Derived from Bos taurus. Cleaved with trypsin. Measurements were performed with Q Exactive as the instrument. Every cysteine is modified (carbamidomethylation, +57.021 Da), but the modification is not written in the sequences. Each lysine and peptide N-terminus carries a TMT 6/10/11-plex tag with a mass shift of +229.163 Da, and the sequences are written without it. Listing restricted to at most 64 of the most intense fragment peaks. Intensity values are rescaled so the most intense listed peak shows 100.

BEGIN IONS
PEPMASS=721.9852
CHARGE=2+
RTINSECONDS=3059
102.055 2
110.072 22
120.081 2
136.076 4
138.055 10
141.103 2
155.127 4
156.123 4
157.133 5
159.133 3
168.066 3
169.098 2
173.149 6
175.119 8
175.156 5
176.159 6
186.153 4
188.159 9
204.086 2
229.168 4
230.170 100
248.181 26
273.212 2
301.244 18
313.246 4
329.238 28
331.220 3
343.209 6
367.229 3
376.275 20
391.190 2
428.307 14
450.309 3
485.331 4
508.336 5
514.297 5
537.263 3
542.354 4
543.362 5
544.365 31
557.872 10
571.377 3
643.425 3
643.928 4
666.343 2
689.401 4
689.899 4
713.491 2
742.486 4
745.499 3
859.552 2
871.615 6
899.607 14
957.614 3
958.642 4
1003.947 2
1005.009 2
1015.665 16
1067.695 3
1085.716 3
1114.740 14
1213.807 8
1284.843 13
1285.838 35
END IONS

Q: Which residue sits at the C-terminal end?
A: K = lysine.

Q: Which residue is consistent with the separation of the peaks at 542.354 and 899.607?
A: Taking the difference yields 357.253, in agreement with lysine (K) with a TMT 6/10/11-plex tag, residue mass 357.258.

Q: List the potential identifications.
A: VVGGKPAK
How sure: 98%
Not ruled out: none found

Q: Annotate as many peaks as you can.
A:
- y1+, 376.275
- y3+, 544.365
- y5+, 958.642
- y6+, 1015.665
- y6++, 508.336
- y7+, 1114.740
- y7++, 557.872
- b1+, 329.238
- b2+, 428.307
- b3+, 485.331
- b4+, 542.354
- b5+, 899.607
- b5++, 450.309
- b7+, 1067.695
- a1+, 301.244
- a5+, 871.615
- internal VGGK, 571.377
- intact tag, 230.170

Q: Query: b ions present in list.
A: b1, b2, b3, b4, b5 and b7.

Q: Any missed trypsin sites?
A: No site was missed.